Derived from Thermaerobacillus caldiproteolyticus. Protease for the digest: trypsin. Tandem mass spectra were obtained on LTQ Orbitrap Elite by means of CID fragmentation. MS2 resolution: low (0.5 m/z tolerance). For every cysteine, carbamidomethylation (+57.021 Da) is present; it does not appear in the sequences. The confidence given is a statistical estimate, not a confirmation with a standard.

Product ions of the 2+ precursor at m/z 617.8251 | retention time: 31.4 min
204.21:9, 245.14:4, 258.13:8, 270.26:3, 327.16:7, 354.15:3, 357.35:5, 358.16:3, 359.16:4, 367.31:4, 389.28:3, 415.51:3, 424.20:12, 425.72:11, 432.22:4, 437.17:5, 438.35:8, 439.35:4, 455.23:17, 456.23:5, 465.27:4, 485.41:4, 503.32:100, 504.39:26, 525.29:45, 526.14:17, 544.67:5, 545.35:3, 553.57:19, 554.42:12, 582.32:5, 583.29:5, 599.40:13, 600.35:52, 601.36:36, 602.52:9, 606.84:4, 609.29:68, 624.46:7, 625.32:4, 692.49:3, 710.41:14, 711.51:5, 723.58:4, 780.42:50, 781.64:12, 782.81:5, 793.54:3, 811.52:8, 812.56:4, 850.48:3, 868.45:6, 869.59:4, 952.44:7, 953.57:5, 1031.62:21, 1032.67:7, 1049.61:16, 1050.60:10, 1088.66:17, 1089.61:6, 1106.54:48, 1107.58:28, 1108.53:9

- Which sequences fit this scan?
  1) KGPGDGVVTGYGK | confident

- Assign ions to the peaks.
  y2 = 204.21; y3 = 367.31; y4 = 424.20; y5 = 525.29; y6 = 624.46; y7 = 723.58; y8 = 780.42; y10 = 952.44; y11 = 1049.61; y12 = 1106.54; b5 = 455.23; b8 = 710.41; b9 = 811.52; b10 = 868.45; b11 = 1031.62; b12 = 1088.66; b5-18 = 437.17; b5-17 = 438.35; b8-18 = 692.49; b9-18 = 793.54; b10-18 = 850.48; prec-18^2+ = 609.29; b5 iso1 = 456.23; y5 iso1 = 526.14; y6 iso1 = 625.32; b8 iso1 = 711.51; b9 iso1 = 812.56; b10 iso1 = 869.59; y10 iso1 = 953.57; b11 iso1 = 1032.67; y11 iso1 = 1050.60; y12 iso1 = 1107.58

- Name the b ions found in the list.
  b5, b8, b9, b10, b11 and b12.

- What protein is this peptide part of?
  Propionyl-CoA carboxylase beta chain (HNR31_000121, A0A7W0BYS4), residues 71 to 83.

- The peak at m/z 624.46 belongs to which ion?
  What appears at m/z 624.46 is y6, namely the last 6 residues (VTGYGK), charge 1+.

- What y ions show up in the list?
  y2, y3, y4, y5, y6, y7, y8, y10, y11 and y12.